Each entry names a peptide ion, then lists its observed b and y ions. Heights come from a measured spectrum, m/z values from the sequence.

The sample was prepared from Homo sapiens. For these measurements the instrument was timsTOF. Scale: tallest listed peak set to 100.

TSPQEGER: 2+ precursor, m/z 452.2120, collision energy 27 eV
[361.183, 38] y3+; [490.226, 51] y4+
[600.262, 8] b6+; [618.284, 100] y5+
[715.337, 62] y6+; [802.369, 45] y7+

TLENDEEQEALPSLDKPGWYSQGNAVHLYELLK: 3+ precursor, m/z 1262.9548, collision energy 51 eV
[831.337, 100] b7+; [915.530, 56] y7+
[959.395, 45] b8+; [988.007, 51] y17++
[1014.598, 48] y8+; [1052.055, 48] y18++
[1088.438, 41] b9+; [1109.568, 75] y19++
[1258.153, 57] y22++; [1266.082, 28] b22++
[1272.559, 46] b11+

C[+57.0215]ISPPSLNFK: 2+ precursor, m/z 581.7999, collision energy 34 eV
[274.122, 72] b2+; [458.207, 65] b4+
[705.393, 100] y6+; [755.376, 69] b7+
[802.446, 70] y7+

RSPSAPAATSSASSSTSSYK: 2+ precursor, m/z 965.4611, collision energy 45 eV
[397.208, 46] y3+; [499.262, 100] b5+
[585.288, 64] y5+; [738.389, 29] b8+
[759.352, 28] y7+; [1084.538, 10] b12+

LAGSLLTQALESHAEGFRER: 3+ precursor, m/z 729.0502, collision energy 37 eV
[329.182, 39] b4+; [442.266, 47] b5+
[544.765, 78] y9++; [555.350, 58] b6+
[609.286, 58] y10++; [664.353, 40] y5+
[665.829, 51] y11++; [701.347, 100] y12++
[765.376, 71] y13++; [784.456, 61] b8+
[815.900, 80] y14++; [855.493, 25] b9+
[864.432, 46] y7+; [872.442, 79] y15++
[928.984, 64] y16++; [972.500, 68] y17++
[1001.011, 71] y18++; [1001.491, 20] y8+
[1036.530, 44] y19++; [1088.523, 48] y9+